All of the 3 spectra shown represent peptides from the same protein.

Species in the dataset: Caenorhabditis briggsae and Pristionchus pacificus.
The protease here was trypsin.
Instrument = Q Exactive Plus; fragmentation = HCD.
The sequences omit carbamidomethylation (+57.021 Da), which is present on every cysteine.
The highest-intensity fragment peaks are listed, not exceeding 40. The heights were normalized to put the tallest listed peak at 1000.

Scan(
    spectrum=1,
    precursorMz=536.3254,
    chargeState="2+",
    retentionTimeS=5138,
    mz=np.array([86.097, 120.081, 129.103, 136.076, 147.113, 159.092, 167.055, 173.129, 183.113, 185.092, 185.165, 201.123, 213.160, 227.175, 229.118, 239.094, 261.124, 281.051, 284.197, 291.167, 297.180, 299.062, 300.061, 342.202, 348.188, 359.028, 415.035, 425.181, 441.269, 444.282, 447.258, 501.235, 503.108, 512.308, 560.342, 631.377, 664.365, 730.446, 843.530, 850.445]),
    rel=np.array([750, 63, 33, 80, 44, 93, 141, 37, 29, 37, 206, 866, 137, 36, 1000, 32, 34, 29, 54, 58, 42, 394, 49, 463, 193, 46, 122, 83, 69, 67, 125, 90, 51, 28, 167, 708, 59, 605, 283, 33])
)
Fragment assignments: 229.118 b2, 201.123 a2, 86.097 immonium L/I, 631.377 y7, 730.446 y8, 342.202 b3, 843.530 y9, 185.165 internal-LV-CO, 348.188 y4, 560.342 y6, 213.160 internal-LV, 447.258 y5, 441.269 b4, 291.167 y3, 284.197 internal-LVA, 147.113 y1, 227.175 internal-LL, 129.103 y1-H2O, 512.308 b5
What it could be:
#1 DLLVALVGGSK, 99%

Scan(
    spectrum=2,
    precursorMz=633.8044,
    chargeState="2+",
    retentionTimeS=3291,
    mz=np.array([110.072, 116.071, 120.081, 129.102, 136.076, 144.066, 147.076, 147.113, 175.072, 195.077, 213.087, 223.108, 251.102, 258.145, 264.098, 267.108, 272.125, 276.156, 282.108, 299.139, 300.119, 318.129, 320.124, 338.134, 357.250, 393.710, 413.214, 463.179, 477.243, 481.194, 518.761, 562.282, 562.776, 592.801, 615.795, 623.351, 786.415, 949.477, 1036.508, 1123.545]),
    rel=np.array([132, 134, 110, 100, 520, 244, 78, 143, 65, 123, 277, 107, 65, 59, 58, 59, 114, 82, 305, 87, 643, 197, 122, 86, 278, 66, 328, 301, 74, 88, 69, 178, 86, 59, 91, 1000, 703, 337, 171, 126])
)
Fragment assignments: 623.351 y5, 786.415 y6, 300.119 b3-H2O, 136.076 immonium Y, 949.477 y7, 413.214 y3, 463.179 b4-H2O, 213.087 b2-H2O, 144.066 b1, 318.129 b3, 1036.508 y8, 147.113 y1, 116.071 a1, 110.072 immonium H, 1123.545 y9, 320.124 internal-SSY-H2O, 223.108 internal-SY-CO, 129.102 y1-H2O, 481.194 b4, 338.134 internal-SSY, 276.156 y2, 147.076 internal-SS-CO, 477.243 internal-PIHE, 518.761 y8 2+, 393.710 y6 2+, 175.072 internal-SS, 251.102 internal-SY, 267.108 internal-HE, 258.145 y2-H2O
What it could be:
#1 (+42.01)-TSSYYPIHEK, 99%

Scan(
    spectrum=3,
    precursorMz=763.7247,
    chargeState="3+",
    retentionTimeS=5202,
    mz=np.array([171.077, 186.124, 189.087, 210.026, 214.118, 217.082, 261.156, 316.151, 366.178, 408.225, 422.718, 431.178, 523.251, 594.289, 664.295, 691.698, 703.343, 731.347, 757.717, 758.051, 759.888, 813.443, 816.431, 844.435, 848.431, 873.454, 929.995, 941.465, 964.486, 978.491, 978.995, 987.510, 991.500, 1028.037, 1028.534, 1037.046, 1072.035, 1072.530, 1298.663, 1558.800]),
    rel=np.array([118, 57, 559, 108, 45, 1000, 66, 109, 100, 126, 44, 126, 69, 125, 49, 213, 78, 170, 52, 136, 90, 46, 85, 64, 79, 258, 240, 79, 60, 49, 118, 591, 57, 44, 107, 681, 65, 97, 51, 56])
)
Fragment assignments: 217.082 b2, 1037.046 y17 2+, 987.510 y16 2+, 189.087 a2, 873.454 y14 2+, 929.995 y15 2+, 691.698 y17 3+, 731.347 y6, 758.051 parent-NH3 3+, 408.225 y3, 431.178 b4, 594.289 y5, 978.995 y16-NH3 2+, 316.151 b3, 1028.534 y17-NH3 2+, 366.178 y6 2+, 1072.530 b18 2+ 13C, 759.888 y12 2+, 816.431 y13 2+, 941.465 b16 2+, 848.431 b14 2+, 703.343 y11 2+, 523.251 y4, 261.156 y2, 1072.035 b18 2+, 844.435 y7, 991.500 y8, 1558.800 b13, 757.717 parent-H2O 3+, 1298.663 b11, 1028.037 y17-H2O 2+, 422.718 y7 2+
What it could be:
#1 SEVDLNLIREEFLHADFNK, 99%

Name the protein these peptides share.
Nex-1 (WBGene00099462, A0A2A6CHH4, Pristionchus pacificus).

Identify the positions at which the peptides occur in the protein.
TSSYYPIHEK (2-11), DLLVALVGGSK (134-144), SEVDLNLIREEFLHADFNK (261-279).

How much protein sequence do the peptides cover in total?
covered=40; length=308 residues; coverage=13%